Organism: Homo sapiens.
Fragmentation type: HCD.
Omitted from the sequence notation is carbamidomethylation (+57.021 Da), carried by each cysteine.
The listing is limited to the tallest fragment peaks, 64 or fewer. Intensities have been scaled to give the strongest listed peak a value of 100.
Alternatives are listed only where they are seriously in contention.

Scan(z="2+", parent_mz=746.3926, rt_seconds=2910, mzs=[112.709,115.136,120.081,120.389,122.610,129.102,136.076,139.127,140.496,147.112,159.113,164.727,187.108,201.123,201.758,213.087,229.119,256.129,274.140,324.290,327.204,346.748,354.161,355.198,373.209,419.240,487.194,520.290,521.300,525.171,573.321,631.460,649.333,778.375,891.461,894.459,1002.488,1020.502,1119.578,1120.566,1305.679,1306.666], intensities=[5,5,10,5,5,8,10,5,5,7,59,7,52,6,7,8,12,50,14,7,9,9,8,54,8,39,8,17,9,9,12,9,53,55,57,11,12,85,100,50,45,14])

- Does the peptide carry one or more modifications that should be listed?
  The answer is no.

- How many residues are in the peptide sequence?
  A total of 13 residues.

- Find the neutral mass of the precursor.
  It comes to 1490.771 Da, via (m/z − 1.00728) × 2.

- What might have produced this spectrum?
  SVSVVELEETPFR
How sure: 0.99

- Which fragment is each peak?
  imm(F) (120.081), a2 (159.113), b2 (187.108), internal VE-CO (201.123), internal VE (229.119), b3-H2O (256.129), b3 (274.140), b4-H2O (355.198), b4 (373.209), y3 (419.240), y4 (520.290), y5 (649.333), y6 (778.375), y7 (891.461), y8-H2O (1002.488), y8 (1020.502), y9 (1119.578), y11 (1305.679)